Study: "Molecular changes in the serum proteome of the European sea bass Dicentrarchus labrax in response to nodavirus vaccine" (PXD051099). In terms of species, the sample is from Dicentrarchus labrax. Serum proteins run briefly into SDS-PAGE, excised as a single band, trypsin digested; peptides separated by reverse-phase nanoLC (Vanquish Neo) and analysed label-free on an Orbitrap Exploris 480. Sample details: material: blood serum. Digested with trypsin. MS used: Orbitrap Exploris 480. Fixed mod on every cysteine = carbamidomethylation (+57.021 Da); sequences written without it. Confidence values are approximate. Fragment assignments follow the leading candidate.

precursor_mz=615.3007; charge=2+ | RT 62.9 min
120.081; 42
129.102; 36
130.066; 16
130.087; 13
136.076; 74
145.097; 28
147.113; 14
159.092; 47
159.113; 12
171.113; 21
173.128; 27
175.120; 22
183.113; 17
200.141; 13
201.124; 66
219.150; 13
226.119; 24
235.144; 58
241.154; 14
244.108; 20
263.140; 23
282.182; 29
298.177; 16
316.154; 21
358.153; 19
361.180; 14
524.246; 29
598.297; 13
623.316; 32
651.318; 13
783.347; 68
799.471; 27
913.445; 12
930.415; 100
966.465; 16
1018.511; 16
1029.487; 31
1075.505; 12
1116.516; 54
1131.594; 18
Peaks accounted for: 175.12 y1, 361.18 y3, 524.25 y4, 623.32 y5, 783.35 y6, 930.42 y7, 1029.49 y8, 1116.52 y9, 201.12 b2, 183.11 b2-H2O, 282.18 b3-H2O, 173.13 a2, 235.14 int VY-CO, 263.14 int VY, 120.08 imm(F), 136.08 imm(Y)
Possible sequences:
1. ISVFCVYGER	99%
Molecular formula: C55H84N14O16S
Mass error: -3.4 ppm
Bonds covered: 8 of 9
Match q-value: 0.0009
Source protein: Fibronectin (fn1b, A0A8C4NUH6)
Residues the ladder does not order: G8-E9